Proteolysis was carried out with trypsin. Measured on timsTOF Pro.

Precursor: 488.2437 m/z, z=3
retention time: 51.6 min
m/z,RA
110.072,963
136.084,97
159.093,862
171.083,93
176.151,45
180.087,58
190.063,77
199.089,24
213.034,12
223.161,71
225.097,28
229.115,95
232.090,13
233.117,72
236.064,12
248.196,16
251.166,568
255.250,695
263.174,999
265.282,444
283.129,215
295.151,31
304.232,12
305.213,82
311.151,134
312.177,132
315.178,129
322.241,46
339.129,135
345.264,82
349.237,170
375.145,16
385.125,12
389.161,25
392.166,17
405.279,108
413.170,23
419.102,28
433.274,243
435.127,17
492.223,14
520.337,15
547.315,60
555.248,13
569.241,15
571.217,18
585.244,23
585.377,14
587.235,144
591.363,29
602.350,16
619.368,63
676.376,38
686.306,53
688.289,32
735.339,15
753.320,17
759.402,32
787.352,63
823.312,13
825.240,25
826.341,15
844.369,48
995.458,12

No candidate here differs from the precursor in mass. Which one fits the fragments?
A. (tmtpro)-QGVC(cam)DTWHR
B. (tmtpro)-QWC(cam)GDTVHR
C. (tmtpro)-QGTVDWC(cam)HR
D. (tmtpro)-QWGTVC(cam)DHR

Answer: D
b and y ions matched to peaks: 2 for A, 3 for B, 2 for C and 7 for D.

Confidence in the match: high
Peak assignments:
- 312.177: y2
- 587.235: y4
- 686.306: y5
- 787.352: y6
- 844.369: y7
- 433.274: b1
- 676.376: b3
- 295.151: y2-NH3
- 759.402: b4-H2O
- 405.279: a1
- 591.363: a2
- 110.072: immonium H
- 159.093: immonium W
- 305.213: cleaved tag